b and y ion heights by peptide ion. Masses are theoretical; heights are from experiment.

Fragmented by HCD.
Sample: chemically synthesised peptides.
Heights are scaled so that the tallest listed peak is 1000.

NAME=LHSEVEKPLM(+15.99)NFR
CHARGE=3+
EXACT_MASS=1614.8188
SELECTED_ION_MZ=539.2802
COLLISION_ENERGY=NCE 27
175.1190 22 y_1
251.1503 442 b_2
338.1823 37 b_3
397.2049 150 y_6++
436.2303 13 y_3
460.7455 8 b_8++
461.2524 52 y_7++
467.2249 17 b_4
525.7737 22 y_8++
566.2933 34 b_5
575.3079 78 y_9++
583.2657 31 y_4
639.8292 74 y_10++
683.3452 1000 y_11++
695.3359 53 b_6
696.3497 32 y_5
751.8746 34 y_12++
793.4025 169 y_6
823.4308 20 b_7
921.4975 18 y_7
1050.5400 14 y_8
END

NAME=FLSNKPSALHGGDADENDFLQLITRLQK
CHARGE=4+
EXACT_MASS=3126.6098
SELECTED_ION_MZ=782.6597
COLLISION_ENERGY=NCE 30
147.1128 303 y_1
261.1598 424 b_2
275.1714 68 y_2
348.1918 69 b_3
379.7478 44 y_6++
388.2554 57 y_3
436.2898 71 y_7++
500.3191 143 y_8++
504.2477 40 b_15+++
544.3566 122 y_4
548.3009 56 b_10++
556.8611 100 y_9++
590.3297 80 b_5
605.3224 40 b_12++
623.6185 74 b_18+++
630.3953 134 y_10++
645.4042 493 y_5
662.8359 70 b_13++
678.3481 26 y_18+++
724.0344 162 y_19+++
755.8679 257 b_15++
758.4883 661 y_6
774.4145 50 b_7
809.4516 84 y_13++
814.4188 28 y_22+++
820.3892 209 b_16++
828.4116 33 b_23+++
845.4516 96 b_8
846.7698 199 y_23+++
871.5724 637 y_7
877.4106 122 b_17++
889.4681 38 y_24+++
902.4836 80 y_15++
934.9241 1000 b_18++
951.8225 52 b_26+++
956.4930 252 y_26+++
958.5356 184 b_9
959.9971 29 y_16++
988.5078 88 y_17++
999.6309 555 y_8
1008.4583 357 b_19++
1017.0186 387 y_18++
1065.0004 124 b_20++
1085.5480 137 y_19++
1112.7150 189 y_9
1129.0297 38 b_21++
1209.6375 52 b_12
1259.7834 36 y_10
1269.6510 93 y_23++
1324.6644 34 b_13
END

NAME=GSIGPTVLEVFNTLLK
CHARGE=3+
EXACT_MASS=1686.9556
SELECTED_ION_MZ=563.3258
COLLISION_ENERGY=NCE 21
145.0608 72 b_2
147.1128 88 y_1
260.1969 101 y_2
315.1663 91 b_4
368.2236 273 y_6++
417.7578 295 y_7++
474.3286 98 y_4
482.2791 124 y_8++
538.8212 167 y_9++
588.3715 478 y_5
612.3351 107 b_7
715.9163 253 y_13++
725.4192 66 b_8
735.4399 1000 y_6
772.4583 108 y_14++
834.5084 345 y_7
854.4618 238 b_9
953.5302 99 b_10
963.5510 255 y_8
1076.6350 72 y_9
END

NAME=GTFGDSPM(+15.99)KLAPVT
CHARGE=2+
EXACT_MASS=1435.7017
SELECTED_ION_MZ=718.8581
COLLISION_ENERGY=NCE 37
120.0655 149 y_1
159.0764 232 b_2
219.1339 263 y_2
306.1448 78 b_3
316.1867 1000 y_3
363.1663 65 b_4
387.2238 121 y_4
478.1932 21 b_5
565.2253 67 b_6
628.4028 64 y_6
662.2780 27 b_7
809.3134 52 b_8
872.4910 99 y_8
937.4084 92 b_9
1050.4924 146 b_10
1121.5295 221 b_11
END

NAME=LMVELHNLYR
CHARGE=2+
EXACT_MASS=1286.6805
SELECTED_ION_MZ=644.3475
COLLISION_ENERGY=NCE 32
175.1190 233 y_1
245.1318 1000 b_2
338.1823 125 y_2
344.2002 193 b_3
351.6877 272 y_5++
408.2298 220 y_6++
451.2664 144 y_3
472.7511 168 y_7++
473.2428 275 b_4
522.2853 534 y_8++
565.3093 523 y_4
586.3269 23 b_5
587.8055 326 y_9++
702.3682 986 y_5
723.3858 46 b_6
815.4523 619 y_6
837.4287 34 b_7
944.4948 799 y_7
950.5128 19 b_8
1043.5632 774 y_8
1113.5762 12 b_9
1174.6038 101 y_9
END

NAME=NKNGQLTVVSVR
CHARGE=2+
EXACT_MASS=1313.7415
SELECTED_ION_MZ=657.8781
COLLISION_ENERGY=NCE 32
175.1190 210 y_1
243.1452 262 b_2
274.1874 29 y_2
357.1881 156 b_3
361.2194 167 y_3
414.2096 50 b_4
460.2878 149 y_4
542.2681 27 b_5
559.3562 119 y_5
600.8566 219 y_11++
655.3522 31 b_6
660.4039 394 y_6
773.4880 325 y_7
901.5466 127 y_8
954.5367 27 b_9
958.5680 665 y_9
1072.6110 1000 y_10
END

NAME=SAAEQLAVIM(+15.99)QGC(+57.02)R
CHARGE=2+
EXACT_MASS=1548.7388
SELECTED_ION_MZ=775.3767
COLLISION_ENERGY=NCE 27
159.0764 58 b_2
175.1190 38 y_1
230.1135 117 b_3
335.1496 44 y_2
359.1561 177 b_4
392.1711 133 y_3
487.2147 159 b_5
520.2296 144 y_4
596.3022 48 y_10++
600.2988 241 b_6
660.8235 27 y_11++
667.2650 380 y_5
671.3359 211 b_7
770.4043 185 b_8
780.3491 732 y_6
879.4175 623 y_7
883.4883 74 b_9
950.4547 1000 y_8
1030.5238 38 b_10
1063.5387 419 y_9
1191.5973 171 y_10
1320.6399 26 y_11
END

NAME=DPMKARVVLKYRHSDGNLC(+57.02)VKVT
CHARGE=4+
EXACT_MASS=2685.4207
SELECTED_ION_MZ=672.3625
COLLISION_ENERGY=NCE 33
110.0706 365 H immonium
120.0655 390 y_1
213.0870 279 b_2
219.1339 301 y_2
347.2289 177 y_3
561.3155 257 b_14+++
599.6578 234 b_15+++
618.6650 379 b_16+++
656.6793 1000 b_17+++
663.3630 167 y_17+++
694.3740 626 b_18+++
747.7175 359 b_19+++
780.7403 126 b_20+++
825.4543 117 y_21+++
841.4696 137 b_14++
927.4938 190 b_16++
984.5153 300 b_17++
1041.0573 195 b_18++
END